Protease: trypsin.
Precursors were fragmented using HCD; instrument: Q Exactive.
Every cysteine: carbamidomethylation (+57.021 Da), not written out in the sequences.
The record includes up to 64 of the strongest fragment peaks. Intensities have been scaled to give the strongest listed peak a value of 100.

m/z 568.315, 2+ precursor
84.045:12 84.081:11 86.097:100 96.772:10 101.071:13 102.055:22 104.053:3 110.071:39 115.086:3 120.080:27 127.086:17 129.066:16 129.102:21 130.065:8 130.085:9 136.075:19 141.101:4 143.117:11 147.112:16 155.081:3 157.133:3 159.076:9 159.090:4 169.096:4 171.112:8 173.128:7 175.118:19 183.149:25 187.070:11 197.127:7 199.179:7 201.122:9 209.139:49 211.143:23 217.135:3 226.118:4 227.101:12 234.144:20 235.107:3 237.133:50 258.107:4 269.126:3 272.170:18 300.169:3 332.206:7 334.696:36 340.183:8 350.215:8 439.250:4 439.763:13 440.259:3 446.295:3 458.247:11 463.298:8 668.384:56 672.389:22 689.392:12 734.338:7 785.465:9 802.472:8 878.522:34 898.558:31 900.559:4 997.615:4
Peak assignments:
  175.118 y1 +R
  272.170 y2 +P
  458.247 y3 +W
  668.384 y5 +PL
  334.696 y5^2
  878.522 y7 +PL
  439.763 y7^2
  129.066 b2 +AG
  258.107 b3 +E
  101.071 a2
  340.183 int. EPL
  84.045 immonium E-H2O
  86.097 immonium L/I
  102.055 immonium E
  159.090 immonium W
Suggested sequence: AGEPLPLWPR (99%)
PTMs: none | Elemental formula: C54H82N14O13 | Calculated mass: 1134.6186 Da | Matched intensity: 38% | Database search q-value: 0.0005 | Precursor neutral mass: 1134.615 Da